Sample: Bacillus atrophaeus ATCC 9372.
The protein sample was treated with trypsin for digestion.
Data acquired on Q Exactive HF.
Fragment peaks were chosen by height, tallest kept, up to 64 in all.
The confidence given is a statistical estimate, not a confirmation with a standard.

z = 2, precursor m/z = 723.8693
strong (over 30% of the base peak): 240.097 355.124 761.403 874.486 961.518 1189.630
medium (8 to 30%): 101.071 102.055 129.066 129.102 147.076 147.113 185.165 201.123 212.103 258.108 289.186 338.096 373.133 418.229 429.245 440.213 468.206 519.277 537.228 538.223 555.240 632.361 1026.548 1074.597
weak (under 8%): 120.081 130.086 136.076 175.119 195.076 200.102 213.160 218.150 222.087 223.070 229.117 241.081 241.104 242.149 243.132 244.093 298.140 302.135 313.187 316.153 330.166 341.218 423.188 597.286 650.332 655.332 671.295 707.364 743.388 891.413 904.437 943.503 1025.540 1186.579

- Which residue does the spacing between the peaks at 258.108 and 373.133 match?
  Taking the difference yields 115.025, in agreement with aspartate (D), residue mass 115.027.

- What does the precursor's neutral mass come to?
  The value is 1445.724 Da, the product of (m/z − 1.00728) and 2.

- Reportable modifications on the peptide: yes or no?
  No.

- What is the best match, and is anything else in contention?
  EQDLSIELTEAAK
Confidence in the match: firm, 99%

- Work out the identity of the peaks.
  y1	147.113
y2	218.150
y3	289.186
y4	418.229
y5	519.277
y6	632.361
y7	761.403
y8	874.486
y9	961.518
y10	1074.597
y11	1189.630
b2	258.108
b3	373.133
y1-H2O	129.102
y1-NH3	130.086
y2-NH3	201.123
y7-H2O	743.388
y9-H2O	943.503
b2-H2O	240.097
b2-NH3	241.081
b3-H2O	355.124
b4-H2O	468.206
b5-H2O	555.240
a1	102.055
int DL	229.117
int IE	243.132
int QD	244.093
int TEA	302.135
int SIE	330.166
Imm-Q	101.071

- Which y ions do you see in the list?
  y1, y2, y3, y4, y5, y6, y7, y8, y9, y10 and y11.

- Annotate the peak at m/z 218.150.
  The peak at m/z 218.150 belongs to y2, i.e. the last 2 residues (AK), charge 1+.

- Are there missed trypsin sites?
  No site was missed.

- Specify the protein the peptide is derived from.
  ClpC (BATR1942_19040, A0ABN3ZFB9), residues 736 to 748.